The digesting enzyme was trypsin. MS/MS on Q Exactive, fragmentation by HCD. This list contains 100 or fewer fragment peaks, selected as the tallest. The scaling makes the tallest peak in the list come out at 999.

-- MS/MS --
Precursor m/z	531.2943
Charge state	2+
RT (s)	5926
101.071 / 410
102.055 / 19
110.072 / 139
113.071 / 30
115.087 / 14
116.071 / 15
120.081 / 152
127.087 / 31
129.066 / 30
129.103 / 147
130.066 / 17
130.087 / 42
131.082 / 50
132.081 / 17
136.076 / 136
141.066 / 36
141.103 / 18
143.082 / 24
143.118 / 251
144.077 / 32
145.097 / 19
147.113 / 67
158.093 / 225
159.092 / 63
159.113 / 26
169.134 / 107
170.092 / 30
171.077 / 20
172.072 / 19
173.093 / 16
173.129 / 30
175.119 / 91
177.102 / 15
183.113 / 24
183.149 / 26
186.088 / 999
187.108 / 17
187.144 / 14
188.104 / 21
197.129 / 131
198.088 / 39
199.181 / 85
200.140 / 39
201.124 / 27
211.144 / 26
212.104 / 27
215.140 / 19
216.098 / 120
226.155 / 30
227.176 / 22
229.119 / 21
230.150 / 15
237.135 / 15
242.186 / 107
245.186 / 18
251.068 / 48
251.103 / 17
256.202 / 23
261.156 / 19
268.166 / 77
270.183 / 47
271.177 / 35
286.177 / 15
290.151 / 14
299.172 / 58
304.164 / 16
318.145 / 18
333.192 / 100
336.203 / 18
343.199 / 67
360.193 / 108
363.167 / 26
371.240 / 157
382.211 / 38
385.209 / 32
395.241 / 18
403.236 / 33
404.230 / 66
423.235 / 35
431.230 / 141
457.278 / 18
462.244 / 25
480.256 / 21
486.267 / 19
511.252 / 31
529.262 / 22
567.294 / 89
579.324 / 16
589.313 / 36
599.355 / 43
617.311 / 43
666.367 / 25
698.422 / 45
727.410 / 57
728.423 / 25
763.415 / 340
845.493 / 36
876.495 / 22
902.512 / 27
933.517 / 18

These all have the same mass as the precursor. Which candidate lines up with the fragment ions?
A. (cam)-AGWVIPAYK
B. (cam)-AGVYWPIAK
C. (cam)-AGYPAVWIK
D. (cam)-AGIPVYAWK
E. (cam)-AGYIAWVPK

(D)

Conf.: 0.85
Labelled peaks:
ion	m/z
a1	101.071
b1	129.066
y1-18	129.103
y1-17	130.087
imm Y	136.076
y1	147.113
a2	158.093
imm W	159.092
internal PV-28	169.134
internal IP-28	183.149
b2	186.088
internal PV	197.129
internal IP	211.144
internal GIP	268.166
a3	271.177
b3	299.172
y2	333.192
internal PVY	360.193
y6(2+)	382.211
y3	404.230
internal PVYA	431.230
y4	567.294
internal PVYAW	617.311
y5	666.367
y6	763.415
y7	876.495
y8	933.517